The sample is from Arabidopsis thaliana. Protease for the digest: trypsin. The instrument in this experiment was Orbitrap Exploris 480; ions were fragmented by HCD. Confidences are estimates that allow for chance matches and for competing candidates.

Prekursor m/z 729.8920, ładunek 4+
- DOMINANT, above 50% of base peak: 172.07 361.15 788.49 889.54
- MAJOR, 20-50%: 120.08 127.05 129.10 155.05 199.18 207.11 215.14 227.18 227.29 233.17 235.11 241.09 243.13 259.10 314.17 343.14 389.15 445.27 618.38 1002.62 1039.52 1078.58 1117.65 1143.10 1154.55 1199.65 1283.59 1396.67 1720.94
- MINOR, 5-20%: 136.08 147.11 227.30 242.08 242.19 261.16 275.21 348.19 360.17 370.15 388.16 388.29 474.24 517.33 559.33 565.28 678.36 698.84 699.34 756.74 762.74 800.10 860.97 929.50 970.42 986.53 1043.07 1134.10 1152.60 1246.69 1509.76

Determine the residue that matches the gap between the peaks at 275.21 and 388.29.
The distance between the peaks is 113.08, which fits the residue mass of leucine or isoleucine (L/I), 113.08.

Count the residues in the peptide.
Residues: 26.

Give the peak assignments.
147.11 -> y1 +K | 275.21 -> y2 +K | 388.29 -> y3 +L | 517.33 -> y4 +E | 618.38 -> y5 +T | 788.49 -> y7 +GL | 889.54 -> y8 +T | 445.27 -> y8 2+ | 1002.62 -> y9 +L | 1117.65 -> y10 +D | 559.33 -> y10 2+ | 1246.69 -> y11 +E | 1720.94 -> y15 | 860.97 -> y15 2+ | 929.50 -> y16 2+ +H | 986.53 -> y17 2+ +N | 1043.07 -> y18 2+ +I | 1078.58 -> y19 2+ +A | 1143.10 -> y20 2+ +E | 1199.65 -> y21 2+ +L | 800.10 -> y21 3+ | 172.07 -> b2 +GN | 259.10 -> b3 +S | 129.10 -> y1-H2O | 1134.10 -> y20-H2O 2+ | 155.05 -> b2-NH3 | 241.09 -> b3-H2O | 242.08 -> b3-NH3 | 388.16 -> b4-H2O | 389.15 -> b4-NH3 | 199.18 -> int. IL-CO | 207.11 -> int. SF-CO | 215.14 -> int. LT | 227.18 -> int. IL | 233.17 -> int. FI-CO | 235.11 -> int. SF | 242.19 -> int. LK | 243.13 -> int. LE | 261.16 -> int. FI | 314.17 -> int. LEA | 348.19 -> int. SFI | 120.08 -> immonium F | 136.08 -> immonium Y

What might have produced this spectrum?
GNSFILEAINHPTYLEDLTGLTELKK (99%)

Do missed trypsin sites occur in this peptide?
1, located after K25.